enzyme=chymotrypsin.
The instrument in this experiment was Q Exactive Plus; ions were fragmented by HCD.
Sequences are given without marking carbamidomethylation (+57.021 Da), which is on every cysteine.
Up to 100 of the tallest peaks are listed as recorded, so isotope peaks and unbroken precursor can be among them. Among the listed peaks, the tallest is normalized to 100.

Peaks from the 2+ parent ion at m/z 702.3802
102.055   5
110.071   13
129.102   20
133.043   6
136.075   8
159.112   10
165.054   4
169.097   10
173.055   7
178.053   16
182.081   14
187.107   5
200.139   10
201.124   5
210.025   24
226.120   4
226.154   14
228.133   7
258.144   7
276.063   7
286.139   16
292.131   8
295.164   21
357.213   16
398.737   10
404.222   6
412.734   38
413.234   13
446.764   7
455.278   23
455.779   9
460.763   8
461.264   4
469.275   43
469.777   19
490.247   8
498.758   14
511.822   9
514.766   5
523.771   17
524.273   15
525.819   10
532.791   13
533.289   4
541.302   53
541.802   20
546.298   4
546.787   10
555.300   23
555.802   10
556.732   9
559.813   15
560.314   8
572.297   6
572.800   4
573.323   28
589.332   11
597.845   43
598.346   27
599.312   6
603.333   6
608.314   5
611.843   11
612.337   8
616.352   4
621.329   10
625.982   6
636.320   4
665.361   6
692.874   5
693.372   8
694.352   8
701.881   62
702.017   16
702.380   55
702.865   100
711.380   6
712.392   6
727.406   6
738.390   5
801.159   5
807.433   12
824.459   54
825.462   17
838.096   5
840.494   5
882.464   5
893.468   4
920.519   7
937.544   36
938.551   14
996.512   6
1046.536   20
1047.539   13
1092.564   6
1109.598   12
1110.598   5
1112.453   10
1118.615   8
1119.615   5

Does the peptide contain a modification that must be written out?
No, there is none to report.

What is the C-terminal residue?
That is tyrosine (Y).

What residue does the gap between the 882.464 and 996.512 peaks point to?
Delta = 114.048; match: asparagine (N) (residue mass 114.043).

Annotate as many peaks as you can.
p++ at 702.380; b10++ at 555.300; y2 at 295.164; b3 at 286.139; y9++ at 559.813; y1 at 182.081; b9++ at 498.758; b10 at 1109.598; b11++ at 611.843; b10-NH3++ at 546.787; b10++ isotope at 555.802; y9 at 1118.615; b9-NH3++ at 490.247; p-H2O++ at 693.372; y9++ isotope at 560.314; immonium Y at 136.075; a3 at 258.144; b2 at 173.055; int. PKNKEN at 711.380; b11-NH3++ at 603.333; b9 at 996.512; b10-NH3 at 1092.564; y11-NH3++ at 665.361; b10 isotope at 1110.598; b8 at 882.464; immonium E at 102.055; y9 isotope at 1119.615; y10++ at 616.352; y7 at 893.468; b10-H2O++ at 546.298

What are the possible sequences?
GDLPKNKENIIY
Chance of being right: 0.99

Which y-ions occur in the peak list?
y1, y2, y7, y9 and y10.

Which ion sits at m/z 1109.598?
m/z: 1109.598 | Ion: b10 | Description: the first 10 residues (GDLPKNKENI), charge 1+

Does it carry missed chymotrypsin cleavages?
None were missed.

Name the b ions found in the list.
b2, b3, b8, b9, b10 and b11.